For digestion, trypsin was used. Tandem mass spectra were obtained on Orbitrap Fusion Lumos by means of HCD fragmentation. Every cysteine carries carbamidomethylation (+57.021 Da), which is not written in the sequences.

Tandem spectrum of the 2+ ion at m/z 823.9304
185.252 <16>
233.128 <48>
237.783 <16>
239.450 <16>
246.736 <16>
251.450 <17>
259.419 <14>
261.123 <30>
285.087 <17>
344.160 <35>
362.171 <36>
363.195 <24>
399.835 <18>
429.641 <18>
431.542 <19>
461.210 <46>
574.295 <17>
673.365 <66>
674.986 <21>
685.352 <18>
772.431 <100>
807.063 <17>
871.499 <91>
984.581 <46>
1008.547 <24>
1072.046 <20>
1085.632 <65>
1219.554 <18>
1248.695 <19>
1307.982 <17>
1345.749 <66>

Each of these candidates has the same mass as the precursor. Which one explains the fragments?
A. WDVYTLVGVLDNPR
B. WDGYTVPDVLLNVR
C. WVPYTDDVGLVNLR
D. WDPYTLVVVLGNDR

(D)

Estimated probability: 0.99
Fragment assignments: internal PY-CO (233.128), internal PY (261.123), internal PYT-H2O (344.160), internal PYT (362.171), y4 (461.210), y5 (574.295), y6 (673.365), y7 (772.431), y8 (871.499), y9 (984.581), y10 (1085.632), y11 (1248.695), y12 (1345.749)